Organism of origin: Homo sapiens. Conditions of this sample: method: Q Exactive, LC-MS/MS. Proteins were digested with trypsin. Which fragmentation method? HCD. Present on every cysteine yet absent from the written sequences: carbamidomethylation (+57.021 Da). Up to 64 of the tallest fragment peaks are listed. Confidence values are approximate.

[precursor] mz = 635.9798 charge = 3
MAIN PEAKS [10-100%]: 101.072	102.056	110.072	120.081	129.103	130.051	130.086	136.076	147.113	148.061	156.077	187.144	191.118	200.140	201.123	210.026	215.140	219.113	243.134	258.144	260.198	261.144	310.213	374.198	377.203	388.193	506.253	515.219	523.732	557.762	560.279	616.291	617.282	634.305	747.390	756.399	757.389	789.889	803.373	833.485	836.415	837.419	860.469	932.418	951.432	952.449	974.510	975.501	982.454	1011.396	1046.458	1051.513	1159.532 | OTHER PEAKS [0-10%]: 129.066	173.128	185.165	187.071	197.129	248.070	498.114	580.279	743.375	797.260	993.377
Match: AGM[+15.9949]ERELENIIQETEK, 0.99
Modified residues: oxidation on M3; Mass error: +1.4 ppm; Explained intensity: 42%; Backbone bonds with an ion: 8 of 15; Species: Homo sapiens; Observed mass: 1904.918 Da
Annotated peaks:
m/z 147.113: y1+ +K
m/z 377.203: y3+ +TE
m/z 634.305: y5+ +QE
m/z 747.390: y6+ +I
m/z 374.198: y6++
m/z 860.469: y7+ +I
m/z 974.510: y8+ +N
m/z 129.066: b2+ +AG
m/z 803.373: b7+
m/z 932.418: b8+ +E
m/z 1046.458: b9+ +N
m/z 523.732: b9++
m/z 1159.532: b10+ +I
m/z 580.279: b10++
m/z 129.103: y1-H2O+
m/z 130.086: y1-NH3+
m/z 258.144: y2-H2O+
m/z 616.291: y5-H2O+
m/z 617.282: y5-NH3+
m/z 982.454: b9-CH4SO+
m/z 515.219: b9-NH3++
m/z 101.072: a2+
m/z 102.056: Imm-E